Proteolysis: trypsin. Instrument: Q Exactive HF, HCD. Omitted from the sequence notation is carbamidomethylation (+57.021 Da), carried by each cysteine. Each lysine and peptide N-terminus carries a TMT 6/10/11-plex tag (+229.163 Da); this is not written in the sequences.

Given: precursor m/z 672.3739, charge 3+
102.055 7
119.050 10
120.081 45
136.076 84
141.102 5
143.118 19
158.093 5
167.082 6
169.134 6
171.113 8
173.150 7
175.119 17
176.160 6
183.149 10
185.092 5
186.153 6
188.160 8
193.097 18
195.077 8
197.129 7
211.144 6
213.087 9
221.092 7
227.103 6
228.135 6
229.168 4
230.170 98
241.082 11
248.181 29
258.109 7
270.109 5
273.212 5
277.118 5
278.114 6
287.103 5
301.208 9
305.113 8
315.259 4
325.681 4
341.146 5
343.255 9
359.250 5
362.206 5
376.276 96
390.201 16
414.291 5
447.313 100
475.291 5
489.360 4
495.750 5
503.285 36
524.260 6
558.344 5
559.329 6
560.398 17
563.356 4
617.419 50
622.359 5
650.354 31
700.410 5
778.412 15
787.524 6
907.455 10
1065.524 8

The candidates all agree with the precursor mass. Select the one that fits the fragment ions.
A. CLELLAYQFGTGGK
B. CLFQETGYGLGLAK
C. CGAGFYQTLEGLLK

B
Ion matches (b and y): 3 for A, 11 for B and 3 for C.

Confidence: almost certain, 99%
Interpreted peaks:
  376.276 y1
  447.313 y2
  560.398 y3
  617.419 y4
  787.524 y6
  390.201 b1
  503.285 b2
  650.354 b3
  778.412 b4
  907.455 b5
  1065.524 b7
  359.250 y1-NH3
  362.206 a1
  475.291 a2
  622.359 a3
  143.118 GL-CO internal
  171.113 GL internal
  193.097 GY-CO internal
  221.092 GY internal
  228.135 GLG internal
  258.109 QE internal
  278.114 GYG internal
  102.055 immonium E
  120.081 immonium F
  136.076 immonium Y
  230.170 tag ion